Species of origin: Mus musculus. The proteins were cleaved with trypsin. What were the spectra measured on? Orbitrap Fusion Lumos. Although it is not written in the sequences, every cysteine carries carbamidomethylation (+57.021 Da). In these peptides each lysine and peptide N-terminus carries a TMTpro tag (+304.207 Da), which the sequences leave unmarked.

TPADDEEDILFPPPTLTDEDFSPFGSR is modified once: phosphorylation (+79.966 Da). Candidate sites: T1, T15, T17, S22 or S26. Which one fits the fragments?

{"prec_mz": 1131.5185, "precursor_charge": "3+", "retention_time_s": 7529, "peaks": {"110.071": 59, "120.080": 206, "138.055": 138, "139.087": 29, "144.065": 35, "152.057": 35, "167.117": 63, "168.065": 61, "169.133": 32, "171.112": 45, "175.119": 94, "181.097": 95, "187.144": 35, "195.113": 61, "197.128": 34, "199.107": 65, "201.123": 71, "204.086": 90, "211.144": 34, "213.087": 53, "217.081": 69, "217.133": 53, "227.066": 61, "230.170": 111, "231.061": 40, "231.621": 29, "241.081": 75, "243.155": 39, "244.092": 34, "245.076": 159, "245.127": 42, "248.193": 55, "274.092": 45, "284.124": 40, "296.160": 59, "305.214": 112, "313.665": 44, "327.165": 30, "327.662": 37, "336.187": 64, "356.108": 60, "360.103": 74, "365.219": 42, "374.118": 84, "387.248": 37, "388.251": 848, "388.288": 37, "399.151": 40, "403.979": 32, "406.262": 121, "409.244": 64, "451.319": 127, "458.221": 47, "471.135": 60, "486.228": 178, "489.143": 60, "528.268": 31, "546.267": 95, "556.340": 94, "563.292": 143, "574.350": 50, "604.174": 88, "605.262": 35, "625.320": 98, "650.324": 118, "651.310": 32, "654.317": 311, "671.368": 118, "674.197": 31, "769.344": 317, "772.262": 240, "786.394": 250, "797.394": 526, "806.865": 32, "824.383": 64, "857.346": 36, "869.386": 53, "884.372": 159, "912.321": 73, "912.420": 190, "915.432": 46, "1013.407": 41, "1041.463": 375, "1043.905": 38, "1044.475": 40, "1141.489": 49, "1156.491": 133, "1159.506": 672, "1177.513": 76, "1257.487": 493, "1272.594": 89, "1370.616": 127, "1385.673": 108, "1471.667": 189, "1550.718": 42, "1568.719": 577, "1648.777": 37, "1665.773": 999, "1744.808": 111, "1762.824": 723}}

The modified residue is T1: T(ph)PADDEEDILFPPPTLTDEDFSPFGSR. When tested against y14 at 1568.719, y15 at 1665.773 and y16 at 1762.824, the placement at T1 holds and the placement at T15 does not. ion(s): y14 at 1568.719, y15 at 1665.773 and y16 at 1762.824 | fits: T1 | does not fit: T17. Placement on T1 fits y14 at 1568.719, y15 at 1665.773 and y16 at 1762.824; placement on S22 does not.

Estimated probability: 0.99
Annotation:
y1 175.12
y5 563.29
y6 650.32
y7 797.39
y8 912.42
y9 1041.46
y10 1156.49
y12 1370.62
y13 1471.67
y14 1568.72
y15 1665.77
y16 1762.82
b1 486.23
b3 654.32
b4 769.34
b5 884.37
b6 1013.41
b8 1257.49
y2-NH3 245.13
y5-NH3 546.27
y14-H2O 1550.72
y15-H2O^2 824.38
y16-H2O 1744.81
b3-H3PO4 556.34
b4-H3PO4 671.37
b5-H3PO4 786.39
b6-H3PO4 915.43
b7-H3PO4 1044.48
b8-H3PO4 1159.51
b9-H3PO4 1272.59
b10-H3PO4 1385.67
int PP-CO 167.12
int PT-CO 171.11
int PT-H2O 181.10
int PP 195.11
int PT 199.11
int TD 217.08
int DE-H2O 227.07
int DD 231.06
int DE 245.08
int PAD 284.12
int PPT 296.16
int DEE-H2O 356.11
int DDE 360.10
int DEE 374.12
int PADD 399.15
int PPTL 409.24
int DDEE 489.14
int PTLTD 528.27
int PPTLTD 625.32
imm F 120.08
tag ion 305.21